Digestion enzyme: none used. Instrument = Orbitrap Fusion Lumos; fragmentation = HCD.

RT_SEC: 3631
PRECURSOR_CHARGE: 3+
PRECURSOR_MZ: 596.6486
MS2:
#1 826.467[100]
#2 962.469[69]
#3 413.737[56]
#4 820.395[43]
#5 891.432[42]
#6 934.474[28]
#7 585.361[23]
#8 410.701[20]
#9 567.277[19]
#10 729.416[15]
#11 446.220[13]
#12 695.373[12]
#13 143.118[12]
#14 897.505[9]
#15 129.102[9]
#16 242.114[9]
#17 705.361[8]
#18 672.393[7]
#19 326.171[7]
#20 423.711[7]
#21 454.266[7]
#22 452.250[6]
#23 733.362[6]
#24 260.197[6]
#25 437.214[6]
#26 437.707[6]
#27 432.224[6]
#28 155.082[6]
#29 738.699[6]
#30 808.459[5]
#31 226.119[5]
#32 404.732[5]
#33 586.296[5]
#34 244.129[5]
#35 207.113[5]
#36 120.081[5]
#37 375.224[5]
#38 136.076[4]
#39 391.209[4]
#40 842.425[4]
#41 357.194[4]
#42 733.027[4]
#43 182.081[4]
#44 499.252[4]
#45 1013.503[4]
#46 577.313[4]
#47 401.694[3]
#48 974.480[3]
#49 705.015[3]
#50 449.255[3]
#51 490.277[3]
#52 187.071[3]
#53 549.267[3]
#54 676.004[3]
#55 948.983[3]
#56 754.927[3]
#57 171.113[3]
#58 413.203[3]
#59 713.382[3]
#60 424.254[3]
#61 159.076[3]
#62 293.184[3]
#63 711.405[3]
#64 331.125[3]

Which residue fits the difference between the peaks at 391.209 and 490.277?
Delta = 99.068; match: valine (V) (residue mass 99.068).

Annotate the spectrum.
260.197 = y2+, 375.224 = y3+, 585.361 = y5+, 293.184 = y5++, 672.393 = y6+, 729.416 = y7+, 826.467 = y8+, 413.737 = y8++, 897.505 = y9+, 449.255 = y9++, 391.209 = b3+, 490.277 = b4+, 577.313 = b5+, 820.395 = b7+, 410.701 = b7++, 891.432 = b8+, 446.220 = b8++, 962.469 = b9+, 711.405 = y7-H2O+, 808.459 = y8-H2O+, 404.732 = y8-H2O++, 401.694 = b7-H2O++, 437.214 = b8-H2O++, 437.707 = b8-NH3++, 207.113 = a2+, 934.474 = a9+, 155.082 = int PG, 159.076 = int DA-CO, 187.071 = int DA, 226.119 = int APG, 242.114 = int PGS, 244.129 = int DK, 326.171 = int PLD, 331.125 = int SQD, 413.203 = int SPLD, 452.250 = int PGSPL, 454.266 = int PLDK, 567.277 = int PGSPLD, 120.081 = immonium F

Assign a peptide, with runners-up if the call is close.
SFRVSQDAAPGSPLDKL, probability 99%

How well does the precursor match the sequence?
Using the theoretical m/z of 596.6477, one obtains an error of +1.5 ppm.